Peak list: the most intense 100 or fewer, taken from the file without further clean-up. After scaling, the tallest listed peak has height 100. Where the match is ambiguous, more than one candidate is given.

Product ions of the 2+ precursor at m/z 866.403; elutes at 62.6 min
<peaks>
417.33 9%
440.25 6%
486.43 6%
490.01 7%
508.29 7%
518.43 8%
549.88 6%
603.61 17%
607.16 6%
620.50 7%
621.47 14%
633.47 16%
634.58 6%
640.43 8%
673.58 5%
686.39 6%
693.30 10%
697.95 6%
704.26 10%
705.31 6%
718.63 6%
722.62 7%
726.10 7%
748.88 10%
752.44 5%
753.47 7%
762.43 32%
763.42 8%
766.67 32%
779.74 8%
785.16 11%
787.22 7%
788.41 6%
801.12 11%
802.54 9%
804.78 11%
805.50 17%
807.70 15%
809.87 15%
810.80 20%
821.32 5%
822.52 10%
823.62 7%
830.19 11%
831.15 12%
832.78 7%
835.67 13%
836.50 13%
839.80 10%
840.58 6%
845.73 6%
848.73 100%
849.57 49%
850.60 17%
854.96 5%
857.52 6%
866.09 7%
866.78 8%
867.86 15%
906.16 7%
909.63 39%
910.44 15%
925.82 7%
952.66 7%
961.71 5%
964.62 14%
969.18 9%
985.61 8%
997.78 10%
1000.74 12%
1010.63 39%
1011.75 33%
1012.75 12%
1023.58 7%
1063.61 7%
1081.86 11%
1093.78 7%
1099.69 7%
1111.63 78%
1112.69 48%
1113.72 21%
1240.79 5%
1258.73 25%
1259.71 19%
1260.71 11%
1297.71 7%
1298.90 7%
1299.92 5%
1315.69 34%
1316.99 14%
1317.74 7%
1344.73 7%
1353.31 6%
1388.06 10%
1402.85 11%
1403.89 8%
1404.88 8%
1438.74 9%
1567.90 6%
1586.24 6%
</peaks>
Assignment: LSESGFTTFEDEIEK
ID confidence: firm
PTMs: none
Elemental formula: C76H114N16O30
Explained intensity: 39%
Bond coverage: 10 of 14
Taxon: Butyrivibrio fibrisolvens
Residues the ladder does not order: L1-S2, E12-K15
Interpreted peaks: 1111.63 -> y9, 1112.69 -> y9 13C, 1010.63 -> y8, 909.63 -> y7, 1315.69 -> y11, 762.43 -> y6, 766.67 -> y13(2+), 1258.73 -> y10, 1259.71 -> y10 13C, 805.50 -> b8-18, 633.47 -> y5, 910.44 -> y7 13C, 621.47 -> b6, 1402.85 -> y12, 801.12 -> y14-18(2+), 1438.74 -> b13-18, 417.33 -> b4, 1403.89 -> y12 13C, 518.43 -> y4, 763.42 -> y6 13C, 952.66 -> b9-18, 1099.69 -> b10, 1297.71 -> y11-18, 857.52 -> prec-18(2+), 1567.90 -> b14-18, 634.58 -> y5 13C, 1240.79 -> y10-18

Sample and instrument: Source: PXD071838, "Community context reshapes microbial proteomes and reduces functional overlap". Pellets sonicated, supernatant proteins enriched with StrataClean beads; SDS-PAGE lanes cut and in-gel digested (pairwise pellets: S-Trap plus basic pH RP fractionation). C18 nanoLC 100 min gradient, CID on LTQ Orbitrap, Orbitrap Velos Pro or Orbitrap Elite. Peptides were produced with trypsin as the protease. The fragments were produced by CID. The fragment scans are low resolution (about ±0.5 m/z).